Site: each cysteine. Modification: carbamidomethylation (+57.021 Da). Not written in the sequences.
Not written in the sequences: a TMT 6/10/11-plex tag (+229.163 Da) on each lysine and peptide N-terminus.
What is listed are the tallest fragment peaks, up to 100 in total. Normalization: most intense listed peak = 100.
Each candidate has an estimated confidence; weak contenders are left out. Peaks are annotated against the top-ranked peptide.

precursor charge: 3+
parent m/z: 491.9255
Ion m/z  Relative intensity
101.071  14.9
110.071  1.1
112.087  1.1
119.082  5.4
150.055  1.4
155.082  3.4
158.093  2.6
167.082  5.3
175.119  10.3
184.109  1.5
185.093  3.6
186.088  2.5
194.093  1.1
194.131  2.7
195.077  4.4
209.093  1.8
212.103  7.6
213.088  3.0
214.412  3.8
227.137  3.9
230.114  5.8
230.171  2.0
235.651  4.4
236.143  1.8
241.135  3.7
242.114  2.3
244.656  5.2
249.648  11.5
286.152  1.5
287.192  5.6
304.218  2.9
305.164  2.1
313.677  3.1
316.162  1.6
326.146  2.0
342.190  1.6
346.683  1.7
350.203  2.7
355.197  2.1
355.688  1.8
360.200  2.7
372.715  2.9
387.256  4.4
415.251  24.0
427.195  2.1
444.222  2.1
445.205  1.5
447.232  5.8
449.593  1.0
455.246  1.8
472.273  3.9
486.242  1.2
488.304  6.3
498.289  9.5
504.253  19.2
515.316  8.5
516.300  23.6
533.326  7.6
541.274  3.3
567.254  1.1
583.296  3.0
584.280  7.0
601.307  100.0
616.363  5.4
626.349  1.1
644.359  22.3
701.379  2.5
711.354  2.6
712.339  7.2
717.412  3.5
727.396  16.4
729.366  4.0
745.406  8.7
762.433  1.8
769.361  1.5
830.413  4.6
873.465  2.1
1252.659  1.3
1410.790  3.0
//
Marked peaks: {"y1+": 175.119, "y3+": 360.200, "y4+": 447.232, "y5+": 504.253, "y6+": 601.307, "y7+": 729.366, "y8+": 830.413, "b1+": 287.192, "b2+": 415.251, "b3+": 516.300, "b4+": 644.359, "b5+": 745.406, "b6+": 873.465, "y1-NH3+": 158.093, "y2-NH3+": 286.152, "y3-H2O+": 342.190, "y6-H2O+": 583.296, "y6-NH3+": 584.280, "y7-H2O+": 711.354, "y7-NH3+": 712.339, "b3-H2O+": 498.289, "b4-H2O+": 626.349, "b5-H2O+": 727.396, "a2+": 387.256, "a3+": 488.304, "a4+": 616.363, "a5+": 717.412, "internal PG": 155.082, "internal GQ": 186.088, "internal QT-H2O": 212.103, "internal QT": 230.114, "internal PGS": 242.114, "internal PGSGQ": 427.195, "immonium Q": 101.071, "immonium R-NH3": 112.087, "intact tag": 230.171}
Peptide call: GQTQTQPGSGQR (prob. 99%)
Molecular formula: C56[13C]4H101N20[15N]O22
Calculated mass: 1472.7535 Da
Mass error: +0.8 ppm
Intensity explained: 73%
Cleavages seen: 10 of 11
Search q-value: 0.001
Protein match: Cornulin (CRNN, Q9UBG3)
Organism: Homo sapiens
Observed mass: 1472.755 Da
Specificity: one end was not made by the enzyme
Residues the ladder does not order: G10-Q11

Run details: The sample comes from Homo sapiens. Experimental condition: material: esophageal biopsy; multiplexed: Barrett's esophagus, paired adjacent normal and non-Barrett's control biopsies. The sample was digested using trypsin. For these measurements the instrument was Q Exactive HF-X. The peak lists were processed by MaxQuant, which moves fragments of known charge to their 1+ m/z.